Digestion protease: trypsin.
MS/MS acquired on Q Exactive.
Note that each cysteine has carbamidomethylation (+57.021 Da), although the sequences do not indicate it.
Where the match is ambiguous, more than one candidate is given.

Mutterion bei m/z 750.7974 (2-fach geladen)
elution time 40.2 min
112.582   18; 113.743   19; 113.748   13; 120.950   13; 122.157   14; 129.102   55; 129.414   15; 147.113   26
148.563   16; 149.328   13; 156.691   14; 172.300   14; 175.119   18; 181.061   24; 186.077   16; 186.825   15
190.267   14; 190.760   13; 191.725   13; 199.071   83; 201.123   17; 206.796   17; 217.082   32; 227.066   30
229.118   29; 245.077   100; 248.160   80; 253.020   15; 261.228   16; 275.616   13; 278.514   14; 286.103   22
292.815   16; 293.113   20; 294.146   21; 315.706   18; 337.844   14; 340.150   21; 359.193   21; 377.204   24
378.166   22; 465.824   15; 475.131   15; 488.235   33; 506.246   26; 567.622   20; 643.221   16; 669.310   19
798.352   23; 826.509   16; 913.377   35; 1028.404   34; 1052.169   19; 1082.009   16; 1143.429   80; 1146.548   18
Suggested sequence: EDLDDDEYEETK - 99%
Molecular formula: C61H89N13O31
Matched intensity: 52%
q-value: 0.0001
Order not fixed by the main ion series: E1-D2
Peak identities: y1-18 at 129.102, y1 at 147.113, int DL-28 at 201.123, a2 at 217.082, b2-18 at 227.066, int DL at 229.118, b2 at 245.077, y2 at 248.160, int EY at 293.113, b3-18 at 340.150, y3-18 at 359.193, y3 at 377.204, int DDDE at 475.131, y4-18 at 488.235, y4 at 506.246, y5 at 669.310, y6 at 798.352, y7 at 913.377, y8 at 1028.404, y9 at 1143.429